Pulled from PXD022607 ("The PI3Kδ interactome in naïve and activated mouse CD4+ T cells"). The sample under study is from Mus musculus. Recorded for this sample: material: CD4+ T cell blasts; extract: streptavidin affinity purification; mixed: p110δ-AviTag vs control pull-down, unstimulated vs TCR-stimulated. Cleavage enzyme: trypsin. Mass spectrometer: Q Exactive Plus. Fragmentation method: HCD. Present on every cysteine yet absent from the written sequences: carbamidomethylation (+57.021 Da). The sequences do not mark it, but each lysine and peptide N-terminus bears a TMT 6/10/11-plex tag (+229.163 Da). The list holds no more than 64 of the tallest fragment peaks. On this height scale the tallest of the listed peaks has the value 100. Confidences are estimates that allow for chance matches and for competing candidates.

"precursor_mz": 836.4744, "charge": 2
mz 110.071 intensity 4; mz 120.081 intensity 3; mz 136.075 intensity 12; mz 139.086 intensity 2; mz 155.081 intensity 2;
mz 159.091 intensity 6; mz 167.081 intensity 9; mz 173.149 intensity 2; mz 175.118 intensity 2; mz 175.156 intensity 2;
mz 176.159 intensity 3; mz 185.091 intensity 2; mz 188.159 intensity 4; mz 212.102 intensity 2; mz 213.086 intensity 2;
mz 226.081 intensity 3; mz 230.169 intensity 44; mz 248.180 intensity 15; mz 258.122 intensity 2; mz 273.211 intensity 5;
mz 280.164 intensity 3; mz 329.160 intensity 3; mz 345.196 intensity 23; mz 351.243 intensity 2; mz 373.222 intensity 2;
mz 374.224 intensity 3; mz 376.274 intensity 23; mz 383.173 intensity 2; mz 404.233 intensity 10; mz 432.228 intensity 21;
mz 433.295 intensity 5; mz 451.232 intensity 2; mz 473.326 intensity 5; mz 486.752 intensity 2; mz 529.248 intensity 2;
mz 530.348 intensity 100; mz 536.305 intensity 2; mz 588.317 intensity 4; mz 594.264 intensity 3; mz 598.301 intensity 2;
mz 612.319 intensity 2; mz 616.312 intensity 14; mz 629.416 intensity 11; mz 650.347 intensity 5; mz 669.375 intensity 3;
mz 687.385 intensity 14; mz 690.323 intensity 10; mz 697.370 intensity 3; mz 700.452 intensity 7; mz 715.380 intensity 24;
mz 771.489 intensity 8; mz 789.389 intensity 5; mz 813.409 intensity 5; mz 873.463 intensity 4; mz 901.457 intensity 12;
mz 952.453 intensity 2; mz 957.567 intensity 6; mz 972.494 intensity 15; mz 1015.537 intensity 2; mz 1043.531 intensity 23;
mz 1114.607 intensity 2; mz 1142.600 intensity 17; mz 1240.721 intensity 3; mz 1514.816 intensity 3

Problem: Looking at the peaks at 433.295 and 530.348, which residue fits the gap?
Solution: They sit 97.053 apart, and that matches proline (P) (residue mass 97.053).

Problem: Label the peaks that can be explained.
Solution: 530.348 = y(3)+; 230.169 = tag ion; 715.380 = b(5)+; 376.274 = y(1)+; 345.196 = b(1)+; 1043.531 = b(8)+; 432.228 = b(2)+; 1142.600 = b(9)+; 972.494 = b(7)+; 687.385 = a(5)+; 616.312 = b(4)+; 901.457 = b(6)+; 629.416 = y(4)+; 404.233 = a(2)+; 167.081 = internal SP-H2O; 771.489 = y(6)+; 700.452 = y(5)+; 159.091 = W immonium; 957.567 = y(7)+; 433.295 = y(2)+; 873.463 = a(6)+; 588.317 = a(4)+; 329.160 = internal WAA; 697.370 = b(5)-H2O+; 1240.721 = y(10)+; 258.122 = internal WA; 598.301 = b(4)-H2O+; 185.091 = internal SP; 1114.607 = a(9)+; 155.081 = internal PG; 1015.537 = a(8)+

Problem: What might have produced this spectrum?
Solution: DSPSVWAAVPGK
Confidence: very strong

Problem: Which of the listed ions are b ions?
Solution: b1, b2, b4, b5, b6, b7, b8 and b9.

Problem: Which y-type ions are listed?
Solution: y1, y2, y3, y4, y5, y6, y7 and y10.